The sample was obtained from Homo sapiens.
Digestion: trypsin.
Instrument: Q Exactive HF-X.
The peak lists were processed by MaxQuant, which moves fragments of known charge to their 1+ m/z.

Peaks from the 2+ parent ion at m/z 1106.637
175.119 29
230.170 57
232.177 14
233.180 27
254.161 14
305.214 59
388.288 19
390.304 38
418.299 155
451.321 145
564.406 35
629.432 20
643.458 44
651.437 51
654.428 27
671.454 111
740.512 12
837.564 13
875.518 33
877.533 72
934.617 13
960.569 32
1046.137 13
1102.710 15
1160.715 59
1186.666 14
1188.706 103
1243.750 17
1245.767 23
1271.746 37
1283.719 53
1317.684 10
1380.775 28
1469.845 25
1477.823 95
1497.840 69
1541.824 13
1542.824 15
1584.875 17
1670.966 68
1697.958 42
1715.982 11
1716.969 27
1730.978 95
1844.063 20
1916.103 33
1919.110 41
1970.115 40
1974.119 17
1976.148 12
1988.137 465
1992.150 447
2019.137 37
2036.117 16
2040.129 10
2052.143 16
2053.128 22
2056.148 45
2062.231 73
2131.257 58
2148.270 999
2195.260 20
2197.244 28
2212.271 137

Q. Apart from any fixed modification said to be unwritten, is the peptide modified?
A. Yes: a TMTpro tag on the N-terminus, oxidation on M9 and a TMTpro tag on K14.

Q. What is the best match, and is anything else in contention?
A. (tmtpro)-LPRPPPPEM(ox)PESLK(tmtpro)
Est. probability: 99%

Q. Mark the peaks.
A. 451.321 -> y_1 | 564.406 -> y_2 | 651.437 -> y_3 | 877.533 -> y_5 | 1541.824 -> y_11 | 418.299 -> b_1 | 671.454 -> b_3 | 1188.706 -> b_8 | 960.569 -> y_6-CH4SO | 1186.666 -> y_8-CH4SO | 1283.719 -> y_9-CH4SO | 1380.775 -> y_10-CH4SO | 1477.823 -> y_11-CH4SO | 1730.978 -> y_13-CH4SO | 654.428 -> b_3-NH3 | 1271.746 -> b_9-CH4SO | 1497.840 -> b_11-CH4SO | 1584.875 -> b_12-CH4SO | 1697.958 -> b_13-CH4SO | 390.304 -> a_1 | 643.458 -> a_3 | 1160.715 -> a_8 | 2212.271 -> p | 305.214 -> whole tag | 1542.824 -> y_11 13C

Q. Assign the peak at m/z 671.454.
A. m/z 671.454, ion b_3, the first 3 residues (LPR), charge 1+.

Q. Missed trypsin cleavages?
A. No.

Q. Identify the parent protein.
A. Solute carrier family 25 member 3 (SLC25A3, Q00325), residues 342 to 355.